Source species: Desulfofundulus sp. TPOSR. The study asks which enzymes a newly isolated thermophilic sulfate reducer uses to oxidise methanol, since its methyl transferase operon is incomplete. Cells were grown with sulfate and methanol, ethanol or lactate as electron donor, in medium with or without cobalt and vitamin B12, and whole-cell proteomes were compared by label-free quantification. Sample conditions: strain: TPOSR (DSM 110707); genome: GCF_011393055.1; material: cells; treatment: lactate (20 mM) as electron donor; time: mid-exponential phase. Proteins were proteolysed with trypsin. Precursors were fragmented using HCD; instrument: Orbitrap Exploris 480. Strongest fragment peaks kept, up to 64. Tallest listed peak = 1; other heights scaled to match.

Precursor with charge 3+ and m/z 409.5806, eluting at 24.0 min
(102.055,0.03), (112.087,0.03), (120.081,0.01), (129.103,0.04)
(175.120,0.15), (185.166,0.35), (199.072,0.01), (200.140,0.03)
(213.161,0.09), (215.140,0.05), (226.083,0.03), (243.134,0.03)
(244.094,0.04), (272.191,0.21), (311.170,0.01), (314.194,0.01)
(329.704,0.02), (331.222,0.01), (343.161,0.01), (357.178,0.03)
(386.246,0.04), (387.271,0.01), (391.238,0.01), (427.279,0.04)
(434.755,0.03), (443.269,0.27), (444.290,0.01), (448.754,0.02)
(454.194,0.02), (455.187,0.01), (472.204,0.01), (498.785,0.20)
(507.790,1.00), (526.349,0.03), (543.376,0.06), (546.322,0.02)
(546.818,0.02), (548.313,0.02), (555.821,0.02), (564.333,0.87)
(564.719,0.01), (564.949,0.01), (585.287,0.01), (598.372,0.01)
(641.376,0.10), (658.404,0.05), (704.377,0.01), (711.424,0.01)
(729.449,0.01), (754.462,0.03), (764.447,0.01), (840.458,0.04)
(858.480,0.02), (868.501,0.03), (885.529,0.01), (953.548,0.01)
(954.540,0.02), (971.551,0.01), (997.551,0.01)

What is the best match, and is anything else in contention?
1) VLENIDVLRR	99%

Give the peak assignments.
y8^2 507.790, y9^2 564.333, a2 185.166, y7^2 443.269, y4^2 272.191, y8-H2O^2 498.785, y1 175.120, y5-NH3 641.376, b2 213.161, y4 543.376, y5 658.404, int LE-CO 215.140, y3-NH3 427.279, y6^2 386.246, int EN 244.094, int LEN 357.178, int LE 243.134, y4-NH3 526.349, immonium R-NH3 112.087, y6-NH3 754.462, y7-NH3 868.501, int EN-H2O 226.083, y7-NH3^2 434.755, immonium E 102.055, y5^2 329.704, y9-NH3^2 555.821, y8-NH3 997.551, y2-NH3 314.194, int NID 343.161, int ENID 472.204, y2 331.222, y7 885.529